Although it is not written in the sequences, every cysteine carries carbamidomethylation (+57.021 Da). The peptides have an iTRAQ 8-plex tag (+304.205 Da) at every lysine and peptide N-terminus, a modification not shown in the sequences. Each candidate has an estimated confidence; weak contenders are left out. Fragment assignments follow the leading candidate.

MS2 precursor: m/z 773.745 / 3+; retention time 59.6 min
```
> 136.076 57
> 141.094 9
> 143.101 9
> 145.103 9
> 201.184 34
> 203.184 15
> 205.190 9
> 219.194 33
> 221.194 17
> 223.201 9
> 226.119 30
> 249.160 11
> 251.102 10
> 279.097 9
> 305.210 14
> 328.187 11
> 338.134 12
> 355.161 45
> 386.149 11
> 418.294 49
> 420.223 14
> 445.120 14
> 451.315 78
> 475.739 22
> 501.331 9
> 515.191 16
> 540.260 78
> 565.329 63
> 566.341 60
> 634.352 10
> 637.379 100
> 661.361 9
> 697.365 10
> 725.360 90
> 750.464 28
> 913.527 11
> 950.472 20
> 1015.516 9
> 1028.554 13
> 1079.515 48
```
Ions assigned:
451.315	y1 +K
566.341	y2 +D
637.379	y3 +A
750.464	y4 +I
913.527	y5 +Y
1028.554	y6 +D
418.294	b1 +L
565.329	b2 +M[Oxidation]
725.360	b3 +C
950.472	b5 +PQ
1079.515	b6 +E
501.331	b2-CH4SO
661.361	b3-CH4SO
1015.516	b6-CH4SO
697.365	a3
226.119	int(PQ)
251.102	int(DY-CO)
279.097	int(DY)
328.187	int(IVD)
355.161	int(PQE)
386.149	int(CPQ)
515.191	int(CPQE)
136.076	imm(Y)
305.210	tag ion
Sequence: LM[Oxidation]CPQEIVDYIADK (almost certain, 99%)
PTMs: oxidation on M2
Formula: C88[13C]14H167N23[15N]2O31S2
Calculated monoisotopic mass: 2318.2112 Da
Share of listed intensity explained: 72%
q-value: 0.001
Neutral mass: 2318.213 Da

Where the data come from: The sample was sourced from Rattus rattus. Enzymatic digestion was performed using trypsin. These are HCD spectra acquired on LTQ Orbitrap Velos.